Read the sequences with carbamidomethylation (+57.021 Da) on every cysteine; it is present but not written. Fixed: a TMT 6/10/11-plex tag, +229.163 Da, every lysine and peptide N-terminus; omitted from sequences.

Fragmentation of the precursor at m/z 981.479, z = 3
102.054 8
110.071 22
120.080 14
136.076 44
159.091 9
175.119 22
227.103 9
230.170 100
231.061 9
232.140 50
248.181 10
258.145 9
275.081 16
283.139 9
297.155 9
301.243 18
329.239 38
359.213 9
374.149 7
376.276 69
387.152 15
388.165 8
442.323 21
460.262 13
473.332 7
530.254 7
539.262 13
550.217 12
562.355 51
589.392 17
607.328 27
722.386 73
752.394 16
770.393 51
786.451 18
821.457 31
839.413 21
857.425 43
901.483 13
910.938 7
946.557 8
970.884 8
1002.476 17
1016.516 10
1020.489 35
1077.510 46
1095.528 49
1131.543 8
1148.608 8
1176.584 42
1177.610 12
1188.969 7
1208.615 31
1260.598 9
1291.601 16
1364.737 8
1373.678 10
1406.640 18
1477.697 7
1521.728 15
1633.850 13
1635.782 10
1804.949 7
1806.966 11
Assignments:
ion	m/z
intact tag	230.170
y3	722.386
y1	376.276
y2	562.355
b4	770.393
y6	1095.528
b7	1077.510
imm(Y)	136.076
b5	857.425
b8	1176.584
b6	1020.489
y7	1208.615
y4	821.457
b3	607.328
b5-H2O	839.413
b10	1406.640
b6-H2O	1002.476
int. NC	275.081
b9	1291.601
int. GVDD	387.152
imm(F)	120.080
b2	460.262
int. DD	231.061
imm(W)	159.091
int. TGV	258.145
b1	359.213
int. INC	388.165
imm(E)	102.054
int. NCV	374.149
Ranked matches:
#1 ETFYSYGVDDATGVINCVCWK - 0.99
PTMs: only the fixed ones
Elemental formula: C126[13C]8H198N28[15N]2O40S2
Matched intensity: 65%
Cleavages seen: 16 of 20
Species: Rattus norvegicus
Observed mass: 2941.415 Da

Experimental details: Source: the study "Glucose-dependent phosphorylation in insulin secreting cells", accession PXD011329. Sample origin: Rattus norvegicus. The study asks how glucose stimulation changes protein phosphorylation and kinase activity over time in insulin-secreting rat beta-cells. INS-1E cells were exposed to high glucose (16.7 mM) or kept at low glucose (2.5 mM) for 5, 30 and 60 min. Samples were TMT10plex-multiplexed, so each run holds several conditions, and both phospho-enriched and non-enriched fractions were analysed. Experimental condition: strain: INS-1E; material: cell lysate; medium: Krebs-Ringer bicarbonate HEPES buffer; extract: TiO2 phosphopeptide-enriched; multiplexed conditions: high glucose 16.7 mM and low glucose 2.5 mM at 5, 30 and 60 min. Peptides were generated by digestion with trypsin. The data come from LTQ Orbitrap Elite.